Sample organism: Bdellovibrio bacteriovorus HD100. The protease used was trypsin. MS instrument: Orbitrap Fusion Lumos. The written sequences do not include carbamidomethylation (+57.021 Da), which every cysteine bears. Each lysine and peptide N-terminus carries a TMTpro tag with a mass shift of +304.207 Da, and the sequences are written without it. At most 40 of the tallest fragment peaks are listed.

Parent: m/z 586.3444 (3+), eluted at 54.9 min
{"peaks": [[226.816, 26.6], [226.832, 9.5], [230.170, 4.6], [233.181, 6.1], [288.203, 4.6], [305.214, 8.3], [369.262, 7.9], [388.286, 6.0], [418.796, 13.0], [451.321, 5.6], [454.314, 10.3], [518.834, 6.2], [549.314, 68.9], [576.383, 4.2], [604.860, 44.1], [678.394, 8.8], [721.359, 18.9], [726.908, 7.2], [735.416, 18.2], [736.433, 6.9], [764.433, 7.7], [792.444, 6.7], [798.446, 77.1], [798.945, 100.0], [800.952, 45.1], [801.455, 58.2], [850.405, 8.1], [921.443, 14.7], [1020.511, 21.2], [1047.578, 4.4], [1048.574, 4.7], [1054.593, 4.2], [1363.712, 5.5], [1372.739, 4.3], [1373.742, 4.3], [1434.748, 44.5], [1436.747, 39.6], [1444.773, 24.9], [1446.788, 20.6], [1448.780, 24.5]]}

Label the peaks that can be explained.
| m/z | ion |
|---|---|
| 288.203 | y2 |
| 549.314 | y4 |
| 721.359 | y6 |
| 850.405 | y7 |
| 921.443 | y8 |
| 1020.511 | y9 |
| 369.262 | b1²⁺ |
| 418.796 | b2²⁺ |
| 454.314 | b3²⁺ |
| 518.834 | b4²⁺ |
| 604.860 | b6²⁺ |
| 678.394 | b7²⁺ |
| 735.416 | b8²⁺ |
| 726.908 | b8-NH3²⁺ |
| 305.214 | cleaved tag |

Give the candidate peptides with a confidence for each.
KVAEGDFNIR
Confidence: 99%